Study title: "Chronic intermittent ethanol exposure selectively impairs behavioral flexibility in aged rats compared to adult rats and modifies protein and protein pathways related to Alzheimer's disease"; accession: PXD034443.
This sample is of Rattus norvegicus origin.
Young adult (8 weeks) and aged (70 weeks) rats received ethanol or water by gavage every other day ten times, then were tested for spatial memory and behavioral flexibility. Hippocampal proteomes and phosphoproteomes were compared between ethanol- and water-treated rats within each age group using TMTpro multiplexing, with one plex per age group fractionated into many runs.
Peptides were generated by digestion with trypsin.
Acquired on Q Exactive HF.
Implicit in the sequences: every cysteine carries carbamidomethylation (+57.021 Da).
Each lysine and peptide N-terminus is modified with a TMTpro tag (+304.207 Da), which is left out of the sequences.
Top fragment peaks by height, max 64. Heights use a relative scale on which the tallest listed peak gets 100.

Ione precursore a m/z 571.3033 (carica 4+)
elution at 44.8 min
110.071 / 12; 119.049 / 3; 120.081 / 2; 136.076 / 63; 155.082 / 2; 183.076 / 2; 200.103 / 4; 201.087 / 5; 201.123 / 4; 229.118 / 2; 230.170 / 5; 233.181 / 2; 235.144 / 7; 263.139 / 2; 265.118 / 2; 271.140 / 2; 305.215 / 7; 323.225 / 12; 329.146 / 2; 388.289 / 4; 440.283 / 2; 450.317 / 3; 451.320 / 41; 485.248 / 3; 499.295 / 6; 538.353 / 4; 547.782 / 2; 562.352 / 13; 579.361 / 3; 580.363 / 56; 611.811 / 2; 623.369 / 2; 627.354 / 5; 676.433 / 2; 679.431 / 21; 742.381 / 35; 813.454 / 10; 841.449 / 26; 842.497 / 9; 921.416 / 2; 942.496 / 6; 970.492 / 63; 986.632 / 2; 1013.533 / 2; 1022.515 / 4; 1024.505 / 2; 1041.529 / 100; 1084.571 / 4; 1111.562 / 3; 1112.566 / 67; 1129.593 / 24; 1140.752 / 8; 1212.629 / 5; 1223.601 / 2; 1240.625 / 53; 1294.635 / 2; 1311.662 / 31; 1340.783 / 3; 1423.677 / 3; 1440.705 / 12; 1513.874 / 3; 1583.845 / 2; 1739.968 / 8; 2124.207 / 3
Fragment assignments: imm H at 110.071; imm Y at 136.076; int EA-H2O at 183.076; int AQ at 200.103; int EA at 201.087; int VE-CO at 201.123; int VE at 229.118; int YV-CO at 235.144; int YV at 263.139; int AAQ at 271.140; tag ion at 305.215; int QAE at 329.146; y1 at 451.320; b2 at 499.295; b8-H2O++ at 547.782; y2-H2O at 562.352; y2 at 580.363; b9-H2O++ at 611.811; b3 at 627.354; y3 at 679.431; b4 at 742.381; a5 at 813.454; b5 at 841.449; y4 at 842.497; a6 at 942.496; b6 at 970.492; a7 at 1013.533; b7-NH3 at 1024.505; b7 at 1041.529; a8 at 1084.571; b8 at 1112.566; a9 at 1212.629; b9-NH3 at 1223.601; b9 at 1240.625; b10-NH3 at 1294.635; b10 at 1311.662; b11-NH3 at 1423.677; b11 at 1440.705
Candidate: GHQDVEAAQAEYVEK - secure
Modified residues: only the fixed ones
Molecular formula: C87[13C]14H158N22[15N]4O33
Calculated mass: 2281.1836 Da
Mass error: +0.2 ppm
Backbone bonds with an ion: 13 of 14
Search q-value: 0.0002
Organism: Rattus norvegicus
Neutral mass: 2281.184 Da
Order not shown by the fragments: G1-H2